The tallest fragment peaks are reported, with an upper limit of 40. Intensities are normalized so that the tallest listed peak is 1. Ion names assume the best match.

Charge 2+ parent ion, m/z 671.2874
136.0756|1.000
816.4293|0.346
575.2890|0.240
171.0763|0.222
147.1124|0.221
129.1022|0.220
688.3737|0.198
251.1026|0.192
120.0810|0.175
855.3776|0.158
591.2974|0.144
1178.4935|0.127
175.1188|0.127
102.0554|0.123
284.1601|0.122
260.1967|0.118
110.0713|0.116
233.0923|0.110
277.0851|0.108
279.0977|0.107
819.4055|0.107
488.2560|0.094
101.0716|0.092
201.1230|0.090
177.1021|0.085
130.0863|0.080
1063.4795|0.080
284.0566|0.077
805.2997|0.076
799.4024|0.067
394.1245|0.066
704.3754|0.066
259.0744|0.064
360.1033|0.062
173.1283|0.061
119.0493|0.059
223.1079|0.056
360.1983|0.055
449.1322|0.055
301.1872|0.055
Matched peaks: 147.1124: y1+; 260.1967: y2+; 591.2974: y5+; 704.3754: y6+; 819.4055: y7+; 1063.4795: y9+; 1178.4935: y10+; 279.0977: b2+; 394.1245: b3+; 129.1022: y1-H2O+; 130.0863: y1-NH3+; 251.1026: a2+; 360.1033: internal DDE; 102.0554: immonium E; 136.0756: immonium Y
Plausible peptides:
1. YDDEDITDDIK - near certain
PTMs: none
Molecular formula: C56H84N12O26
Mass error: -1.3 ppm
Intensity explained: 48%
Cleavages seen: 8 of 10
Protein match: V-type proton ATPase subunit H (atp6v1h, B0R0V8)
Species: Danio rerio
Order taken from the database: T7-D9

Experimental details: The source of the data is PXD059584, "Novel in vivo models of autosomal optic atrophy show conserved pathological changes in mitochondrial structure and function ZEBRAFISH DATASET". Sample: Danio rerio. Digestion enzyme: trypsin. The peptides were measured on Q Exactive. Fragment peaks have been charge-reduced to 1+ wherever their charge could be determined.